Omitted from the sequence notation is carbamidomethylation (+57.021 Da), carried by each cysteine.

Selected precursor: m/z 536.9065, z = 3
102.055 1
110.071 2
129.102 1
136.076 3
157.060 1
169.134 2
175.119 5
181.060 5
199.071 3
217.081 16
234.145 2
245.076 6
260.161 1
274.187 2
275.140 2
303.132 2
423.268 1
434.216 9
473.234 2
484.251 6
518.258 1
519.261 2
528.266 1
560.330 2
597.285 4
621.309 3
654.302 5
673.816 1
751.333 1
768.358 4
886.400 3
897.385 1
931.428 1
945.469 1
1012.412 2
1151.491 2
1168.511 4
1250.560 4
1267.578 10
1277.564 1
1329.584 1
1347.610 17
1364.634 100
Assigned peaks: 175.119: y1 +R, 274.187: y2 +V, 434.216: y3 +C, 597.285: y4 +Y, 654.302: y5 +G, 897.385: y7 +EN, 1012.412: y8 +D, 1168.511: y9 +R, 1267.578: y10 +V, 1364.634: y11 +P, 245.076: b2 +DE, 1151.491: y9-NH3, 1250.560: y10-NH3, 1347.610: y11-NH3, 673.816: y11-H2O²⁺, 217.081: a2, 102.055: imm(E), 136.076: imm(Y)
Best candidate: DEPVRDENGYCVR
Estimated probability: 99%
Elemental formula: C65H101N21O25S
Precursor error: -1.3 ppm
Intensity explained: 79%
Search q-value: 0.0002
Order not fixed by the main ion series: D1-E2, E7-N8

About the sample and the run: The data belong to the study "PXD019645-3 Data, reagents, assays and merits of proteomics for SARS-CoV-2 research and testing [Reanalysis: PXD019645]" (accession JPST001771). Sample details: material: cells. Enzymatic digestion was performed using trypsin. MS instrument: Orbitrap Fusion Lumos.